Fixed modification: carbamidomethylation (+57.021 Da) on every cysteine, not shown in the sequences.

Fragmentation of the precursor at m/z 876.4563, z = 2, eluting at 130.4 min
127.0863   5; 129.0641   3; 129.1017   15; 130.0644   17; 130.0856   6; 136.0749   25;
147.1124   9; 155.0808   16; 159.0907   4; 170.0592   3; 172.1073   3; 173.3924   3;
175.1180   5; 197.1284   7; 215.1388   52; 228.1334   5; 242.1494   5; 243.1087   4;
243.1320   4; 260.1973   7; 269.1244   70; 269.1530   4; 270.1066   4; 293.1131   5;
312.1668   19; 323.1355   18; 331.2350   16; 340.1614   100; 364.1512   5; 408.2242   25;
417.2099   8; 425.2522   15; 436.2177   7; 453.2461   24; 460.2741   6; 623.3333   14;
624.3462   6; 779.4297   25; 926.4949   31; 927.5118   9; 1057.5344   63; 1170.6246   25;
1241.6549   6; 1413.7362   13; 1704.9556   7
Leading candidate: EIPGNAIMFGVYEALK [99%]
Modifications: none
Cleavages seen: 11 of 15
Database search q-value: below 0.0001
Precursor neutral mass: 1750.898 Da
Residues the ladder does not order: E1-I2, P3-N5, G10-V11
Ion assignments:
147.1124  y1
260.1973  y2
331.2350  y3
460.2741  y4
623.3333  y5
779.4297  y7
926.4949  y8
1057.5344  y9
1170.6246  y10
1241.6549  y11
243.1320  b2
129.1017  y1-H2O
130.0856  y1-NH3
215.1388  a2
243.1087  GNA internal
269.1244  PGN internal
340.1614  PGNA internal
364.1512  YEA internal
453.2461  PGNAI internal
136.0749  immonium Y

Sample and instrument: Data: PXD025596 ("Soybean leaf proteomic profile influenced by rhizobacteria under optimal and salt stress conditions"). Taxonomy: Glycine max. The sample: material: leaf; setting: growth chamber, vermiculite; time: 28 days after planting. Peptides were produced with trypsin as the protease. Data were collected on Q Exactive HF.